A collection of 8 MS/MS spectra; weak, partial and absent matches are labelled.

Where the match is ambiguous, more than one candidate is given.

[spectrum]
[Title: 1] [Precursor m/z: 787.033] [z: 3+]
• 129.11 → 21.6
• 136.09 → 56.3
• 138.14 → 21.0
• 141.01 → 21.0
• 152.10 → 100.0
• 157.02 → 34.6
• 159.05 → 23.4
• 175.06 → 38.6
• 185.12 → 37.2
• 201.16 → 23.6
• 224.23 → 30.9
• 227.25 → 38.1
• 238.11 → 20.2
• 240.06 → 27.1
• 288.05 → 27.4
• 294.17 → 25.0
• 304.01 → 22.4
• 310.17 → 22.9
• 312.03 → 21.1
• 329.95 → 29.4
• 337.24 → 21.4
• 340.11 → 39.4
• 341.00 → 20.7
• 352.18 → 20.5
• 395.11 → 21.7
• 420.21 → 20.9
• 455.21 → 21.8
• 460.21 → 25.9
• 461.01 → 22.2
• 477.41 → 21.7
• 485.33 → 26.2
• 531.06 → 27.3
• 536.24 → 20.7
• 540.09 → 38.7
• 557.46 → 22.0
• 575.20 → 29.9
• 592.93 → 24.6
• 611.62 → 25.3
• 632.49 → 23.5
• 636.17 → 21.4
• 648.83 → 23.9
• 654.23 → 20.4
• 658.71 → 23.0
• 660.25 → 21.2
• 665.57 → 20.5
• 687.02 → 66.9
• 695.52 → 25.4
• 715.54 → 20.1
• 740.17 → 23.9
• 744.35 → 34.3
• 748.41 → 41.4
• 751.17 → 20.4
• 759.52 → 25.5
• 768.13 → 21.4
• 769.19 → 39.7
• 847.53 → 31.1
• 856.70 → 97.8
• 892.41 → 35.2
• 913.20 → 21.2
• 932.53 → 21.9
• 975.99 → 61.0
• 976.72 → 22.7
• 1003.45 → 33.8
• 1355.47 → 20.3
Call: SPGS(+79.97)PAAPELPIETELDDRER, probability 95%
Species: Mus musculus
Assigned peaks:
| m/z | ion |
|---|---|
| 856.70 | y14++ |
| 687.02 | y11++ |
| 975.99 | y17++ |
| 175.06 | y1+ |
| 185.12 | b2+ |
| 892.41 | y15++ |
| 157.02 | a2+ or y1-H2O+ |
| 575.20 | y4+ |
| 288.05 | y4++ |
| 485.33 | b10-H2O++ |
| 460.21 | y3+ |
| 304.01 | y2+ |
| 932.53 | y7+ |
| 665.57 | b14-H3PO4++ |

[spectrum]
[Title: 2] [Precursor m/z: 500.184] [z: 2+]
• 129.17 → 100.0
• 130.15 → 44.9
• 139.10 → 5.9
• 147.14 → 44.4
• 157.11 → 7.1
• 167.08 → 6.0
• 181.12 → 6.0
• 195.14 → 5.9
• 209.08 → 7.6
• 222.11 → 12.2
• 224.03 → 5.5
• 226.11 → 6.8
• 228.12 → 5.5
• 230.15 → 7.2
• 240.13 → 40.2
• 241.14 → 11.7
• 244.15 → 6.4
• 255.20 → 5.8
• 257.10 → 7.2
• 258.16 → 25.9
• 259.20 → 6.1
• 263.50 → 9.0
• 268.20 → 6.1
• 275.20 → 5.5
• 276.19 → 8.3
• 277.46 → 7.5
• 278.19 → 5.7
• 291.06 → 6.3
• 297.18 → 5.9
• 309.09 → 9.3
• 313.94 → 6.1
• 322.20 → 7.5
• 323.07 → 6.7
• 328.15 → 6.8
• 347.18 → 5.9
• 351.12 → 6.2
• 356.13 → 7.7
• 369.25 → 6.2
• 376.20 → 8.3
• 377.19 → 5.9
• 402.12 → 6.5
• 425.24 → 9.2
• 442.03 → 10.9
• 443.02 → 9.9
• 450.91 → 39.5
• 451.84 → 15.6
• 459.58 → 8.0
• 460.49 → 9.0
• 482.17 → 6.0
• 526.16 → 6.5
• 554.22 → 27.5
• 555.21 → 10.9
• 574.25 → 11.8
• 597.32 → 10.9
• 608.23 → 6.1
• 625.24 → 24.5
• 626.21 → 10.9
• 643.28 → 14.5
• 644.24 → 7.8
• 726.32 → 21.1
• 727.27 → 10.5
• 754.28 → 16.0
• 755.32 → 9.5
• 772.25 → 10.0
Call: ECICGHT(+79.97)R picked at isotope +1, probability 95%
Assigned peaks:
| m/z | ion |
|---|---|
| 450.91 | precursor-H3PO4++ |
| 258.16 | y2-H3PO4+ |
| 625.24 | b6-H2O+ |
| 726.32 | b7-H3PO4+ |
| 643.28 | b6+ |
| 626.21 | b6-H2O+ 13C |
| 727.27 | b7-H3PO4+ 13C |
| 644.24 | b6+ 13C |
| 356.13 | y2+ |
| 157.11 | y1-H2O+ |
| 328.15 | b3-H2O+ |

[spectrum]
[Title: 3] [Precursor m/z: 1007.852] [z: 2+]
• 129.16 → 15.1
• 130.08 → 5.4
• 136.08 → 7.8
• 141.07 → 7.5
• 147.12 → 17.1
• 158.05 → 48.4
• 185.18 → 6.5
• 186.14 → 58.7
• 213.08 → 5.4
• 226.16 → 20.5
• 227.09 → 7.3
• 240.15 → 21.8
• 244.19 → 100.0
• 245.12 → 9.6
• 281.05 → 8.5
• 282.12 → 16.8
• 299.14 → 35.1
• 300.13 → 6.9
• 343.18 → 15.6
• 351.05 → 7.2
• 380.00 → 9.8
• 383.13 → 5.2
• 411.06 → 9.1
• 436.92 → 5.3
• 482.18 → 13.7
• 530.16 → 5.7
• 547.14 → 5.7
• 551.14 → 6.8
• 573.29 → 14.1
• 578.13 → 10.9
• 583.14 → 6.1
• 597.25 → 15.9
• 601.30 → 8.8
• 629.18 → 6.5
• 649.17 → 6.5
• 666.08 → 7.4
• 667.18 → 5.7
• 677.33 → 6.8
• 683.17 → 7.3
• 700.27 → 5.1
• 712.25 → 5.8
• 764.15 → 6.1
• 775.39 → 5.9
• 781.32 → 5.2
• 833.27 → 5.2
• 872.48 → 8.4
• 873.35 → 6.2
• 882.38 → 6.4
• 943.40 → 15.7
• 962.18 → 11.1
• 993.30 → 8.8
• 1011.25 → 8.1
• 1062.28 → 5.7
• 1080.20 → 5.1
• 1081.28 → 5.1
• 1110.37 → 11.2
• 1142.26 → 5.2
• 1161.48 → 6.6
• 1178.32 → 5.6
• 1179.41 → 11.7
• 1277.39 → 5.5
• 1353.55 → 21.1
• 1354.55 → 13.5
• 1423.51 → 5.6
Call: NAIPS(+79.97)DS(+79.97)EADS(+79.97)DTEVPK, probability 95%
Species: Mus musculus
Assigned peaks:
| m/z | ion |
|---|---|
| 244.19 | y2+ |
| 186.14 | b2+ |
| 158.05 | a2+ |
| 299.14 | b3+ |
| 226.16 | y2-H2O+ |
| 147.12 | y1+ |
| 282.12 | b3-NH3+ |
| 943.40 | y9-H3PO4+ |
| 343.18 | y3+ |
| 129.16 | y1-H2O+ |
| 573.29 | y5+ |
| 281.05 | b3-H2O+ |
| 872.48 | y8-H3PO4+ |
| 1062.28 | b10-H3PO4+ |
| 436.92 | y8-H3PO4++ |
| 1142.26 | b10-H2O+ |

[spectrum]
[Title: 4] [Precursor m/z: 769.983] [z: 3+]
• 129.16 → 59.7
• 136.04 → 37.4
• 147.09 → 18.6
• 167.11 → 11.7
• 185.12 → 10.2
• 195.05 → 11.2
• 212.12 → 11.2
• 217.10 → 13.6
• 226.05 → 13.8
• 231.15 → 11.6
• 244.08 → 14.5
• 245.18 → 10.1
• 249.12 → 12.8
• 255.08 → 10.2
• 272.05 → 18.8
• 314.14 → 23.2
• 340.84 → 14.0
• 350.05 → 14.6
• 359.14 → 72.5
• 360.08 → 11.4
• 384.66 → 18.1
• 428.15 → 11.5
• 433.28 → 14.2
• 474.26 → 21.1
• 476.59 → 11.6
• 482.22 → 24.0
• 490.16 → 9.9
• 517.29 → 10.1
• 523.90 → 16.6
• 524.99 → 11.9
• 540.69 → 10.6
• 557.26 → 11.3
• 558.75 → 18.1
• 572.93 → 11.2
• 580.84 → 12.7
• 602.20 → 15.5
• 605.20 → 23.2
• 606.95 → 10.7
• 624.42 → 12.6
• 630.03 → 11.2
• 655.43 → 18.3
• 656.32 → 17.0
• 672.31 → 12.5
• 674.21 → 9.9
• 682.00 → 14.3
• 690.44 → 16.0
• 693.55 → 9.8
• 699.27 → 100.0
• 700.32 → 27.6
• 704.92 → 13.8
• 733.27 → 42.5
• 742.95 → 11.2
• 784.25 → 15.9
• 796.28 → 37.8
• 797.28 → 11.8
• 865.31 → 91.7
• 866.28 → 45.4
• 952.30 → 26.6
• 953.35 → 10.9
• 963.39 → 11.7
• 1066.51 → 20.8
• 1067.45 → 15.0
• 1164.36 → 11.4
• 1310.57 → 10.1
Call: KTEMDKS(+79.97)PFNSPS(+79.97)PQDSPR, probability 99%
Species: Mus musculus
Assigned peaks:
| m/z | ion |
|---|---|
| 699.27 | y6+ |
| 865.31 | y8-H3PO4+ |
| 359.14 | y3+ or b3+ |
| 866.28 | y7+ |
| 733.27 | b6+ |
| 796.28 | b13-H2O++ |
| 700.32 | y6+ 13C |
| 605.20 | b5+ |
| 474.26 | y4+ |
| 272.05 | y2+ |
| 384.66 | y7-H3PO4++ |
| 523.90 | b9-H3PO4++ |
| 602.20 | y5+ |
| 704.92 | y12++ |
| 580.84 | b10-H3PO4++ |
| 624.42 | b11-H3PO4++ |
| 963.39 | y8+ |
| 1164.36 | y10+ |
| 630.03 | b10++ |
| 572.93 | b9++ |
| 212.12 | b2-H2O+ |
| 255.08 | y2-NH3+ |
| 1310.57 | y12-H3PO4+ |
| 490.16 | b4+ |

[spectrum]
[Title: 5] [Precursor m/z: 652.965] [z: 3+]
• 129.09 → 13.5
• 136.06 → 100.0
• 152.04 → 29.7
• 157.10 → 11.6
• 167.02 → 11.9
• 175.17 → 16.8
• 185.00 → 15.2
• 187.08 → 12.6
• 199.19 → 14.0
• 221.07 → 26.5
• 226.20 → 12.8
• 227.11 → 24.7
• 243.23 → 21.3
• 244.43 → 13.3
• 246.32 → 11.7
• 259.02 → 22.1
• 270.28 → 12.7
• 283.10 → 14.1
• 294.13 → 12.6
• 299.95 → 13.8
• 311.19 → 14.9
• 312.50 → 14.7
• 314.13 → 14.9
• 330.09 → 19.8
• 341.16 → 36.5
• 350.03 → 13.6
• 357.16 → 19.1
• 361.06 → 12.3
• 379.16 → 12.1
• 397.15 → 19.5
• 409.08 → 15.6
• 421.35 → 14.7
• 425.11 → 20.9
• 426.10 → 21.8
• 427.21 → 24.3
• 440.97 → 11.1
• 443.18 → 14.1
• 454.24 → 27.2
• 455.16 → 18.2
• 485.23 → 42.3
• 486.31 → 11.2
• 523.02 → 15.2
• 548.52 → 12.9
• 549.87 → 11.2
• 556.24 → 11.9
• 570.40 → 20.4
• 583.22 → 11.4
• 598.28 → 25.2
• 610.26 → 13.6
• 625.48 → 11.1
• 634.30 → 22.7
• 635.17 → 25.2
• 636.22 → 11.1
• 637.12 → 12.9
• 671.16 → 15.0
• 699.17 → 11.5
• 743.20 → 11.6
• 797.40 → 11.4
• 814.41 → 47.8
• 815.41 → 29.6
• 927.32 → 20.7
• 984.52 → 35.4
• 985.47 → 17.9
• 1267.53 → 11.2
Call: SDEELDSVGLDTLQVT(+79.97)R, probability 99%
Assigned peaks:
| m/z | ion |
|---|---|
| 814.41 | y7-H3PO4+ |
| 485.23 | y4-H3PO4+ |
| 984.52 | y9-H3PO4+ |
| 815.41 | y7-H3PO4+ 13C |
| 635.17 | y11++ |
| 598.28 | y5-H3PO4+ |
| 357.16 | y3-H3PO4+ |
| 985.47 | y9-H3PO4+ 13C |
| 175.17 | y1+ |
| 185.00 | b2-H2O+ |
| 671.16 | b6-H2O+ |
| 314.13 | b3-H2O+ |
| 443.18 | b4-H2O+ |
| 556.24 | b5-H2O+ |
| 157.10 | y1-H2O+ |
| 797.40 | y6+ |
| 583.22 | y4+ |
| 486.31 | y4-H3PO4+ 13C |

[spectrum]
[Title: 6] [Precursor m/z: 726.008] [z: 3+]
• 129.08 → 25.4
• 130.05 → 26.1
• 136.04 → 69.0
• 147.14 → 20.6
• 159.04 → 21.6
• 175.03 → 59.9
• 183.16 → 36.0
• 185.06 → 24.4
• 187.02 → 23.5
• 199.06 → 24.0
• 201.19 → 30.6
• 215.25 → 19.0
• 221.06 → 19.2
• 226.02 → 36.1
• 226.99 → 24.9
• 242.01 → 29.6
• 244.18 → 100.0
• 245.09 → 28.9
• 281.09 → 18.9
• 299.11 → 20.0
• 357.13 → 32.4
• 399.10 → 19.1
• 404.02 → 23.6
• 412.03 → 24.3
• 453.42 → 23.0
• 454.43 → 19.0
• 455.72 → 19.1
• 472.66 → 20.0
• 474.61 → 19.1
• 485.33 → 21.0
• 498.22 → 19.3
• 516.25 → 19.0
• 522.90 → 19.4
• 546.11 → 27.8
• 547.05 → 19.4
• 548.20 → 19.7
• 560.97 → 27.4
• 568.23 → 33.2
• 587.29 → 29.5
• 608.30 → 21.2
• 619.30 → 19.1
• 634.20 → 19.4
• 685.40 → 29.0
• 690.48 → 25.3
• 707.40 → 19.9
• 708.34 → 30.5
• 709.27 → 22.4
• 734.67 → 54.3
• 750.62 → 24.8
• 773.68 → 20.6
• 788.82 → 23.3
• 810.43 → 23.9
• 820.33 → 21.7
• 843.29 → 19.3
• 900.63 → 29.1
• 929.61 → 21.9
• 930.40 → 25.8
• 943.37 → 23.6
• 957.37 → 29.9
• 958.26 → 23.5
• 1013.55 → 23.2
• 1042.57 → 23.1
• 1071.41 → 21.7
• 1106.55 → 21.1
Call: SGVEDTS(+79.97)HIAEYVFADLIK picked at isotope +2, probability 25% / SGVEDTSHIAEY(+79.97)VFADLIK picked at isotope +2, probability 20% / SGVEDT(+79.97)SHIAEYVFADLIK picked at isotope +2, probability 15% / AGWGEEETEDDSLAITDIPK, probability 10%
Assigned peaks for the leading candidate:
| m/z | ion |
|---|---|
| 244.18 | b3+ |
| 136.04 | imm(Y) |
| 734.67 | b13++ |
| 226.02 | b3-H2O+ |
| 685.40 | b12++ |
| 130.05 | y1-NH3+ |
| 129.08 | y1-H2O+ |
| 147.14 | y1+ |

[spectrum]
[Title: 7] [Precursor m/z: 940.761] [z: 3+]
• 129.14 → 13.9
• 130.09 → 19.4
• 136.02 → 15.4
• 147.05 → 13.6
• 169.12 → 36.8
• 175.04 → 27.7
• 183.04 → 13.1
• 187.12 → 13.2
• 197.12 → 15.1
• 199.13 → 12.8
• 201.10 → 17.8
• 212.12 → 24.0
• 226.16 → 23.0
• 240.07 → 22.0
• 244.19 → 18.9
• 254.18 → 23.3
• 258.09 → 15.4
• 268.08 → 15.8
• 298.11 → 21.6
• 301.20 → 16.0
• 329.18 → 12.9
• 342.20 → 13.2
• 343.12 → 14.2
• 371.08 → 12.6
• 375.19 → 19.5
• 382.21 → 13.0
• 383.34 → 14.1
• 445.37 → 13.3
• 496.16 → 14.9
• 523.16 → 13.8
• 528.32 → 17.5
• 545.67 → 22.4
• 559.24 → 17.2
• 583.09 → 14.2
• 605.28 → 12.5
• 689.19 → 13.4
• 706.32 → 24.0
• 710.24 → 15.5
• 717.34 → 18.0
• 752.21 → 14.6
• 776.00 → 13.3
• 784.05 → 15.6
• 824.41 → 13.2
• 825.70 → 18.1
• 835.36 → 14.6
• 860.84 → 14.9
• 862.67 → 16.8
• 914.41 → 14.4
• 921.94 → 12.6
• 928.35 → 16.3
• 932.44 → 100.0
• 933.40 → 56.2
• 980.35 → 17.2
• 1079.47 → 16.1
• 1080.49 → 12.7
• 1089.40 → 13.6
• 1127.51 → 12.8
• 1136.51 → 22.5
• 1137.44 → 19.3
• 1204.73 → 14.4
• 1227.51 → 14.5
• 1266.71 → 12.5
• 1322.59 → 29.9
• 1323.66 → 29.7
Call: unknown

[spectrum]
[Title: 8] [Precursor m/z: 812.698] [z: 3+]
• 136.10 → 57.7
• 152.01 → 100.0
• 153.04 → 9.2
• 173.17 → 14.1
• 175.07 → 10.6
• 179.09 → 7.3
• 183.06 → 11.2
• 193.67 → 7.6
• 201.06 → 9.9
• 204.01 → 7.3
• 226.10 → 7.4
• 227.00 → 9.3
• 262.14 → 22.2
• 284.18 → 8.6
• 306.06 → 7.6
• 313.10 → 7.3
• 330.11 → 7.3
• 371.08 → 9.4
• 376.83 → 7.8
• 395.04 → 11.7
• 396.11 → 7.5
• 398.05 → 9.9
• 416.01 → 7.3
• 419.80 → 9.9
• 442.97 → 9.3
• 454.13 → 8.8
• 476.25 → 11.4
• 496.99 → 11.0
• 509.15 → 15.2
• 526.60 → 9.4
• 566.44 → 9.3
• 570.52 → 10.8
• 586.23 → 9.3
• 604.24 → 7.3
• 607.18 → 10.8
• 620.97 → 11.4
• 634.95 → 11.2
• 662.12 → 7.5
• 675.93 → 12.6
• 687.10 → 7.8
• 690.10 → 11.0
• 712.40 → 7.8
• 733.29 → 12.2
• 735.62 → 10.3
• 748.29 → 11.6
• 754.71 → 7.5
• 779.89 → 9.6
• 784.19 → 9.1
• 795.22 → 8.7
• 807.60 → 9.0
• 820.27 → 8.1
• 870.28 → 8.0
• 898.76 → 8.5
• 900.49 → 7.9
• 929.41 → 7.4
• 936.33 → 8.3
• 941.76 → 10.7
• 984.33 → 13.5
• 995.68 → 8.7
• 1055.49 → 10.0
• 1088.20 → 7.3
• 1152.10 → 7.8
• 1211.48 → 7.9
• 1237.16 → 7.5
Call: no reliable match

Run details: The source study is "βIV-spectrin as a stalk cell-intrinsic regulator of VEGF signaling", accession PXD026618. Sample origin: Mus musculus. Source instrument: Orbitrap Fusion Lumos. Fragment tolerance: 0.5 m/z.